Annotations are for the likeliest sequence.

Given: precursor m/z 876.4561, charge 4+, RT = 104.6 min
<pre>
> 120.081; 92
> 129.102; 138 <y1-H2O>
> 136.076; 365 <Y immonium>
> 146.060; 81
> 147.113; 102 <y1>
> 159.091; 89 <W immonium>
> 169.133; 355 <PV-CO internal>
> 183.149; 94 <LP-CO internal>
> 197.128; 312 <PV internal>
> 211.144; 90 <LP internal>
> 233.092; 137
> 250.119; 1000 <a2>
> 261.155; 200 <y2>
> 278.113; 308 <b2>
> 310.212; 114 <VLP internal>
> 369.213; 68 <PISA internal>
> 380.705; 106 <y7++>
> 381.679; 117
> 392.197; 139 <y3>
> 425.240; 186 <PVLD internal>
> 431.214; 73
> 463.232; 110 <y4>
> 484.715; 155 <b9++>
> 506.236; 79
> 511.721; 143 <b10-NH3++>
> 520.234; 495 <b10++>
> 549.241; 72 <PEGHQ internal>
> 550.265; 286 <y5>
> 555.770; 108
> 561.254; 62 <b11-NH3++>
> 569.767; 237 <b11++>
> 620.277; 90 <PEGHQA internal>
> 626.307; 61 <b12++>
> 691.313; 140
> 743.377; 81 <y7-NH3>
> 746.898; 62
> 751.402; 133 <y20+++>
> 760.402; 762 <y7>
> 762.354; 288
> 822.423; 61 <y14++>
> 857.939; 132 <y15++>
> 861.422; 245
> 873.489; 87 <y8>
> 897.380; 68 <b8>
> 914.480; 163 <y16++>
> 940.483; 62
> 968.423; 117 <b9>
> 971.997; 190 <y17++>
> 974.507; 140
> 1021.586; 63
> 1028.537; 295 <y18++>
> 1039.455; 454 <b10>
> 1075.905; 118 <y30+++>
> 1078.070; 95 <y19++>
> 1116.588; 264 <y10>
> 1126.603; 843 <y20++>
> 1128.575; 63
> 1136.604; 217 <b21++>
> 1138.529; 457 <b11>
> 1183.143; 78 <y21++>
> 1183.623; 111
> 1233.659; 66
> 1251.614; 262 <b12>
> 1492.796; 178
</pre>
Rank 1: NYPEGHQAAAVLPVLDLAQRQN[+0.9840]GWLPISAMNK (fairly confident)
Mods: deamidation on N22 | Chemical formula: C156H244N44O46S | Monoisotopic mass: 3501.7827 Da | Precursor mass error: +3.6 ppm | Matched intensity: 83% | Backbone bonds with an ion: 21 of 31 | Source protein: NADH dehydrogenase [ubiquinone] flavoprotein 2, mitochondrial (Ndufv2, Q9D6J6) | Location: 68-99 | Organism: Mus musculus | Precursor neutral mass: 3501.795 Da

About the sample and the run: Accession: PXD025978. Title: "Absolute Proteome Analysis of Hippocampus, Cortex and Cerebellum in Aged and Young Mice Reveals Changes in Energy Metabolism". Species of origin: Mus musculus. Conditions of this sample: strain: C57BL/10J; extract: SDS lysate, MED FASP LysC and trypsin digest. The proteins had been digested by trypsin. Fragmentation: HCD; instrument: Q Exactive HF.